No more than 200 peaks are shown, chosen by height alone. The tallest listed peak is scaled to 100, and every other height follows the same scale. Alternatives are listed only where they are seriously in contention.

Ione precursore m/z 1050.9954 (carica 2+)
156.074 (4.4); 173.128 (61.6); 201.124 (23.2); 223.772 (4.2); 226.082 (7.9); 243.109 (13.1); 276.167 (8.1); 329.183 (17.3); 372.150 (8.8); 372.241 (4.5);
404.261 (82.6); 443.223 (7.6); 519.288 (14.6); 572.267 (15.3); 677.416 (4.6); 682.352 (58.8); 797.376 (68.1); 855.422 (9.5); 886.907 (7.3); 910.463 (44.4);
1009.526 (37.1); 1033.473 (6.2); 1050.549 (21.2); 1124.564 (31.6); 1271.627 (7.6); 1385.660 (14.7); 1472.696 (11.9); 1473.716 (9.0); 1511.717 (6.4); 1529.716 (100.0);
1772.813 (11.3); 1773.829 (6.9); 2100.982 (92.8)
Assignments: 173.128 (a2); 201.124 (b2); 243.109 (internal-QN); 329.183 (b3); 372.150 (internal-QNE); 404.261 (y3); 443.223 (b4); 519.288 (y4); 572.267 (b5); 682.352 (y5); 797.376 (y6); 886.907 (y15++); 910.463 (y7); 1009.526 (y8); 1124.564 (y9); 1271.627 (y10); 1385.660 (y11); 1472.696 (y12); 1511.717 (y13-H2O); 1529.716 (y13); 1772.813 (y15); 1773.829 (y15 isotope); 2100.982 (p)
Candidate: SIQNEGSNFDVIDYDTRK - 99%
Modified residues: none
Formula: C89H137N25O34
Explained intensity: 90%
Bonds covered: 14 of 17
Species: Nitrososphaera viennensis

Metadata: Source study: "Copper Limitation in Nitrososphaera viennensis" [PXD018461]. This one is from Nitrososphaera viennensis EN76. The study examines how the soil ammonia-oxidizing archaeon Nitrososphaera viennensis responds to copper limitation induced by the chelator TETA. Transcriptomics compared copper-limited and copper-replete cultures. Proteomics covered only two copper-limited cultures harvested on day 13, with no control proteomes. Recorded for this sample: strain: EN76; material: cells; treatment: copper limitation (TETA chelator); time: 13 days; extract: TRIzol protein extract. The sample was digested using trypsin. The mass spectrometer used for acquisition was Q Exactive Plus. Fragment m/z values are singly charged equivalents where a charge could be assigned, and as recorded otherwise.